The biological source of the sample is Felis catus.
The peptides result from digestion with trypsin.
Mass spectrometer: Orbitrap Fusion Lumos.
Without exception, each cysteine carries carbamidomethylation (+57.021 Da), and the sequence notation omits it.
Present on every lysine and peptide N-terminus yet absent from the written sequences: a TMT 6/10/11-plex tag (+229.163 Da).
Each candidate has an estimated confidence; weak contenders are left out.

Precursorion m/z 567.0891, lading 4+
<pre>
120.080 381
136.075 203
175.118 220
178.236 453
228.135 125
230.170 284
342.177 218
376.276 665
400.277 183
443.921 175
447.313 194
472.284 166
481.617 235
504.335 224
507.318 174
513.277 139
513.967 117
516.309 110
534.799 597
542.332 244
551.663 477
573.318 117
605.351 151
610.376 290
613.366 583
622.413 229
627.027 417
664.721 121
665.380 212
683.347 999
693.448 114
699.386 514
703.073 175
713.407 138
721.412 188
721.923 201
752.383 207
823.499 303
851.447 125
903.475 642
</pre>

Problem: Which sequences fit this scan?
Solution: RQAEEEKLPLPELVR
Certainty: almost certain, 99%
Next best: nothing close

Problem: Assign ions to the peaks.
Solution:
175.118	y1
230.170	intact tag
443.921	b7³⁺
481.617	b8³⁺
513.967	b9³⁺
516.309	y4
551.663	b10³⁺
613.366	y5
627.027	b12³⁺
664.721	b13³⁺
665.380	b7²⁺
713.407	b8-NH3²⁺
721.923	b8²⁺
823.499	y7

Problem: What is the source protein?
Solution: Triosephosphate isomerase (USP5, A0ABI7XRR2), residues 543 to 557.